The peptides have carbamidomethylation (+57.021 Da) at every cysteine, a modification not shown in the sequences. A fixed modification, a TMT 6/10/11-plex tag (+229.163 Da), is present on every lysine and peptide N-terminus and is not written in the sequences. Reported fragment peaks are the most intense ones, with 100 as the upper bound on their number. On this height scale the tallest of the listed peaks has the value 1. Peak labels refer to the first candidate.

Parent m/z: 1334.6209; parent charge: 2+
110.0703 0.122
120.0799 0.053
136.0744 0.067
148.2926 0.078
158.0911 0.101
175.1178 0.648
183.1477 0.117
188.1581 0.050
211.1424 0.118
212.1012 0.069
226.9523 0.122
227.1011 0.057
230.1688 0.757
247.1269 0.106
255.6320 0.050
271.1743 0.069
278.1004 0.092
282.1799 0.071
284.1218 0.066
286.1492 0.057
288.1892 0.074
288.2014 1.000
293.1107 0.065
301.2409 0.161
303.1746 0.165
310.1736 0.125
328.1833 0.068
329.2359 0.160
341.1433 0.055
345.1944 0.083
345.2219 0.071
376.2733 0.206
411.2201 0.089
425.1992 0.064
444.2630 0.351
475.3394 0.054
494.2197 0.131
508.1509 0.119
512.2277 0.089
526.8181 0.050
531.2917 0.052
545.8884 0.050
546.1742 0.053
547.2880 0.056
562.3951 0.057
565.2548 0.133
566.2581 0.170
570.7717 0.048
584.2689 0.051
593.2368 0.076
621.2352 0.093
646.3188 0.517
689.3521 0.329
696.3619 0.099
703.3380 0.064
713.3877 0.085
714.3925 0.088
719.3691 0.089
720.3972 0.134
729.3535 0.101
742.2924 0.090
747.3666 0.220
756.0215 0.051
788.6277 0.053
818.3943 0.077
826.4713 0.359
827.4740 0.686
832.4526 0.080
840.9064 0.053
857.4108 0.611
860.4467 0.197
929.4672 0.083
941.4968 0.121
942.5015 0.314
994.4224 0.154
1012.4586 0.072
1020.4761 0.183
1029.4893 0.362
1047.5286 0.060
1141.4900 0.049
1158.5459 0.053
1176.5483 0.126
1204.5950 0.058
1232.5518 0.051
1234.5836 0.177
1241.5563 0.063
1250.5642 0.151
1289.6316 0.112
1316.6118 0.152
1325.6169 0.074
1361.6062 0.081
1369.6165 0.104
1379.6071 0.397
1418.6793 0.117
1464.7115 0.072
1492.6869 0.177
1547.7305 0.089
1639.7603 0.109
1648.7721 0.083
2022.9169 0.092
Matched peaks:
y1	175.1178
y2	288.2014
y7	689.3521
y8	818.3943
y10	1029.4893
y11	1176.5483
y12	1289.6316
y13	1418.6793
y14	1547.7305
y15	1648.7721
y18	2022.9169
b1	329.2359
b2	444.2630
b3	531.2917
b4	646.3188
b5	747.3666
b6	860.4467
b7	1020.4761
b9	1250.5642
b10	1379.6071
b11	1492.6869
b12	1639.7603
y1-NH3	158.0911
y2-NH3	271.1743
y10-NH3	1012.4586
y11-H2O	1158.5459
b5-H2O	729.3535
b9-H2O	1232.5518
b10-H2O	1361.6062
a1	301.2409
a5	719.3691
a6	832.4526
prec-H2O++	1325.6169
int(PN)	212.1012
int(PNE)	341.1433
imm F	120.0799
tag ion	230.1688
Possible peptides: {"VDSDTLCTEEIFPNEGAGTDLR": 0.99}
Formula: C109[13C]4H179N28[15N]O43S | Explained intensity: 51% | Bond coverage: 16 of 21 | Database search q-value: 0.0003 | Precursor neutral mass: 2667.227 Da | Residues the ladder does not order: P13-N14, G16-D20

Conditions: Proteins were subjected to digestion with trypsin. The method of fragmentation was HCD.